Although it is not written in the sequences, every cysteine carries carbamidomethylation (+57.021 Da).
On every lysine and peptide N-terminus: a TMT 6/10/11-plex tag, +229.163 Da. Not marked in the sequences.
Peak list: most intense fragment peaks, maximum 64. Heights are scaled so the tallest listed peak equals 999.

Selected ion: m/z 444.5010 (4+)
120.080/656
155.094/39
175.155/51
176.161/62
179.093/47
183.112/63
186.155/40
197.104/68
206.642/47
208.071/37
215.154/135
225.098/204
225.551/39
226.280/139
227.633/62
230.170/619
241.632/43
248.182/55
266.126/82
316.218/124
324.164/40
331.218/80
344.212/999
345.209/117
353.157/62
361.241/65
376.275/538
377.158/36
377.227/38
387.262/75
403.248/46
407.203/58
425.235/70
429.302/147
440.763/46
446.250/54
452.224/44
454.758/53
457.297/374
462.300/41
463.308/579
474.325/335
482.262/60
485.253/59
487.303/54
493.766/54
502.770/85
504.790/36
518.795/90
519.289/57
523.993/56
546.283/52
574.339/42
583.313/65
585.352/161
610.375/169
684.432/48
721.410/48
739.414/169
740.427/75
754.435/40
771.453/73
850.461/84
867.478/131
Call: NIQVSHQEFSK
Conf.: secure, 99%
Modified residues: only the fixed ones
Formula: C73[13C]8H129N19[15N]2O23
Matched intensity: 73%
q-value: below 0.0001
Source protein: Programmed cell death 6-interacting protein (PDCD6IP, Q8WUM4)
Protein positions: 628-638
Organism: Homo sapiens
Residues whose order the peaks leave open: none
Assignments: 120.08: imm(F); 197.10: int(SH-CO); 225.10: int(SH); 230.17: cleaved tag; 266.13: int(HQ); 316.22: a1; 324.16: int(VSH); 344.21: b1; 353.16: int(SHQ); 376.28: y1; 425.24: y5-H2O++; 429.30: a2; 446.25: b6-NH3++; 452.22: int(QVSH); 454.76: b6++; 457.30: b2; 463.31: y2; 493.77: y6-H2O++; 502.77: y6++; 518.80: b7++; 546.28: y7++; 583.31: b8++; 585.35: b3; 610.38: y3; 684.43: b4; 721.41: y4-H2O; 739.41: y4; 754.44: b5-NH3; 771.45: b5; 850.46: y5-NH3; 867.48: y5

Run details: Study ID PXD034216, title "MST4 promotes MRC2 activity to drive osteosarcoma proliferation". Organism of origin: Homo sapiens. Experimental condition: strain: SaOS-2; material: osteosarcoma cells; tmt mix: MST4 overexpression and empty vector control, three replicates each. Digestion was done with trypsin. The mass spectrometer used was Orbitrap Fusion, with HCD as the fragmentation method.